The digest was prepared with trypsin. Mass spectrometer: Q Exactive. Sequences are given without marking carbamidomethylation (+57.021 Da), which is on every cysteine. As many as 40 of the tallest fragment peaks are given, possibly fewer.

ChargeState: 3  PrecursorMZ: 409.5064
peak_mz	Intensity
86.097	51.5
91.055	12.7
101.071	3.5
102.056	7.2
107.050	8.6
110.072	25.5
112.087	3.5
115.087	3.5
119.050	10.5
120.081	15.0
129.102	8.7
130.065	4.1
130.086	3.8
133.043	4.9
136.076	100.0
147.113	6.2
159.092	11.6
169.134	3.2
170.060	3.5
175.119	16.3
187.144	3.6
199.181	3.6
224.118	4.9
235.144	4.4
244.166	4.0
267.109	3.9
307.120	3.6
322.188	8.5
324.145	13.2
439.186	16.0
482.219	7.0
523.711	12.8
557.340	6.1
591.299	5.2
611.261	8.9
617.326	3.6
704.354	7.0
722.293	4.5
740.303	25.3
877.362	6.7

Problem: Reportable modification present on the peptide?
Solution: Modifications to report: none.

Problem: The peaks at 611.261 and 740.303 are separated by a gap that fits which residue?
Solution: Here the gap is 129.042, a match for glutamate (E) with its residue mass of 129.043.

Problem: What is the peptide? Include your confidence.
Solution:
#1 YWHEECFR (99%)

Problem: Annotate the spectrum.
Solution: 102.06 is imm. E; 110.07 is imm. H; 112.09 is imm. R-NH3; 120.08 is imm. F; 133.04 is imm. C(cam); 136.08 is imm. Y; 159.09 is imm. W; 175.12 is y1; 267.11 is internal HE; 322.19 is y2; 324.15 is internal WH; 439.19 is y6^2+; 482.22 is y3; 523.71 is y7-NH3^2+; 611.26 is y4; 722.29 is y5-H2O; 740.30 is y5; 877.36 is y6

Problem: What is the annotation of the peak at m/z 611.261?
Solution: It is y4 at m/z 611.261: the last 4 residues (ECFR), charge 1+.

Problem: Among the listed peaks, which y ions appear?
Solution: y1, y2, y3, y4, y5 and y6.

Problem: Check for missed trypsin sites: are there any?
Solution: No missed cleavages.